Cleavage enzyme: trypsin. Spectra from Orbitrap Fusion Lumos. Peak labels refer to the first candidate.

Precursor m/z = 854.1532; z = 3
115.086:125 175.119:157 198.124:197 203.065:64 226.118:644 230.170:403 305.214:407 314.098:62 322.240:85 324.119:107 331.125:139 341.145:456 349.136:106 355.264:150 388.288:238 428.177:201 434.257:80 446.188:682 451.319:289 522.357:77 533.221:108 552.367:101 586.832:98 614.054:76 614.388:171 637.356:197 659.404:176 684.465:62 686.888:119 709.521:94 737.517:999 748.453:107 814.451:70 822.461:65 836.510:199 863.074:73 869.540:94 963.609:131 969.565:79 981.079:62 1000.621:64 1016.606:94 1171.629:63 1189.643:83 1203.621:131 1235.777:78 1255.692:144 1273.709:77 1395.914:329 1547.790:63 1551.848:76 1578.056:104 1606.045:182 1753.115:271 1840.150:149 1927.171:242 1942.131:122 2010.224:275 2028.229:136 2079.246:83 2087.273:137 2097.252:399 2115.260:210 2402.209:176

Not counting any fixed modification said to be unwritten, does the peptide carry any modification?
Yes. Modification list: a TMTpro tag on the N-terminus, a TMTpro tag on K1 and a TMTpro tag on K4.

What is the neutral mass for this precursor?
M = (m/z − 1.00728) × 3 = 2559.438 Da.

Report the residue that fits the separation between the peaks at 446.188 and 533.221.
Observed difference: 87.033. Matching residue: serine (S). Residue mass: 87.032.

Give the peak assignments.
int(PQ-CO) at 198.124; y(2)-H2O at 203.065; int(PQ) at 226.118; whole tag at 305.214; y(3)-H2O at 331.125; int(PQD) at 341.145; y(3) at 349.136; y(4)-H2O at 428.177; y(4) at 446.188; y(5) at 533.221; int(PEK[TMTpro]) at 659.404; a(1) at 709.521; b(1) at 737.517; int(PEK[TMTpro]PL) at 869.540; b(3) at 963.609; int(PEK[TMTpro]PLF) at 1016.606; b(4) at 1395.914; a(6) at 1578.056; b(6) at 1606.045; b(7) at 1753.115; b(8) at 1840.150; b(9) at 1927.171; b(10)-H2O at 2010.224; b(10) at 2028.229; a(11) at 2087.273; b(11)-H2O at 2097.252; b(11) at 2115.260

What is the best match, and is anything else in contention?
1) [TMTpro]-K[TMTpro]PEK[TMTpro]PLFSSTSPQDS (confidence 99%)

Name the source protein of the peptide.
Nuclear factor 1 B-type (Nfib, P97863), residues 318 to 332 (not unique: other genes encoding it, 1).

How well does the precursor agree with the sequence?
Calculation gives m/z 854.1528, hence an error of +0.5 ppm.

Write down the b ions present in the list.
b1, b3, b4, b6, b7, b8, b9, b10 and b11.